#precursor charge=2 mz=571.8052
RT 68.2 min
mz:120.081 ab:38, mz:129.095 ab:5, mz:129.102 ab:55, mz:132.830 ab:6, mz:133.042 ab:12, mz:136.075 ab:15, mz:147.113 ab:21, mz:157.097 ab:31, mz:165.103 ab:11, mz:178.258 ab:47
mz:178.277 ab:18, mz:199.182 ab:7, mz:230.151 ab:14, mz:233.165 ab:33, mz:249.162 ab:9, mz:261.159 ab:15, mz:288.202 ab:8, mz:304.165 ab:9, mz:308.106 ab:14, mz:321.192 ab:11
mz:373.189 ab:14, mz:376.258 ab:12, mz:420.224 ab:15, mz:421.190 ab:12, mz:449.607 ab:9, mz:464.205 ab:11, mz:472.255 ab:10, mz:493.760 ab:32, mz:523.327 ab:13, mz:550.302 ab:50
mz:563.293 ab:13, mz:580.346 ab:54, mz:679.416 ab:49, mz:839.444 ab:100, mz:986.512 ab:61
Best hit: (carb)-LFC(cam)VGFTKK (probable)
Backbone bonds with an ion: 7 of 8
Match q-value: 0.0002
Observed mass: 1141.596 Da
Order not shown by the fragments: T7-K8
Explained peaks:
  839.444 y7
  986.512 y8
  129.102 a1
  580.346 y5
  679.416 y6
  120.081 immonium F
  493.760 y8++
  157.097 b1
  147.113 y1
  420.224 y7++
  308.106 internal FC(cam)
  230.151 internal TK
  563.293 p-NH3++
  523.327 y4
  376.258 y3
  133.042 immonium C(cam)
  304.165 b2

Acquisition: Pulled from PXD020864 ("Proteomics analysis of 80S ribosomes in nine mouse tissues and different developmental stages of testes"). Taxonomy: Mus musculus. Sample details: material: liver; time: adult; extract: 80S ribosome (monosome) proteins. Peptides were produced with trypsin as the protease. How were the spectra acquired? On Orbitrap Fusion Lumos, using HCD.